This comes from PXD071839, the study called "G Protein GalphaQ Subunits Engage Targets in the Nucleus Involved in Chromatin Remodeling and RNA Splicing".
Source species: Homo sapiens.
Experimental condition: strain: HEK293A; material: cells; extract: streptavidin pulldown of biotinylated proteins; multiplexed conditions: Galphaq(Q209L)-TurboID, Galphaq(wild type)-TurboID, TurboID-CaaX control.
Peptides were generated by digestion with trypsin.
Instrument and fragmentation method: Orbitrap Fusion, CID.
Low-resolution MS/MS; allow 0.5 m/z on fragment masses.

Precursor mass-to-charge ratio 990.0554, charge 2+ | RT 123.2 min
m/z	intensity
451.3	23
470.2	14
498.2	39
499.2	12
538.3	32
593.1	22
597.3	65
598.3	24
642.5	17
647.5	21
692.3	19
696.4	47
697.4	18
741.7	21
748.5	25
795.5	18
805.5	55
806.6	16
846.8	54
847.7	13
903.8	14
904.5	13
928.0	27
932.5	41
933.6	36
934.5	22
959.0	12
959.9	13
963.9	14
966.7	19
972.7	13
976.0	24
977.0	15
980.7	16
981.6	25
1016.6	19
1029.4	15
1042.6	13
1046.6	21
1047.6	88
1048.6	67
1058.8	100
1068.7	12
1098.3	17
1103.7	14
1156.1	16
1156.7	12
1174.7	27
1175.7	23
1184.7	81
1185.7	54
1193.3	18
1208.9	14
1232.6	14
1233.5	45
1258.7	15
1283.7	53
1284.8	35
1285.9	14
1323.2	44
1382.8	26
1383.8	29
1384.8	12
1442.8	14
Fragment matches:
ion	m/z
y1	451.3
a4	470.2
b4	498.2
b4 isotope	499.2
y2	538.3
y10++	593.1
b5	597.3
b5 isotope	598.3
y11++	642.5
b6	696.4
b6 isotope	697.4
y13++	741.7
y4	748.5
b7	795.5
y5	805.5
y5 isotope	806.6
y15++	846.8
a8	904.5
b8	932.5
b10	1046.6
y9	1047.6
y9 isotope	1048.6
b12	1174.7
b12 isotope	1175.7
y10	1184.7
y10 isotope	1185.7
y11	1283.7
y11 isotope	1284.8
y12	1382.8
Best candidate: [+42.0106]-MNPIVVVHGGGAGPISK[+304.2071] (confidence 99%)
Modifications: acetylation on the N-terminus and a TMTpro tag on K17
Calculated mass: 1978.0995 Da
Precursor mass error: -1.6 ppm
Intensity explained: 58%
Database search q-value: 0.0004
Protein's organism: Homo sapiens
Order taken from the database: M1-N2, P3-I4, G11-A12, P14-I15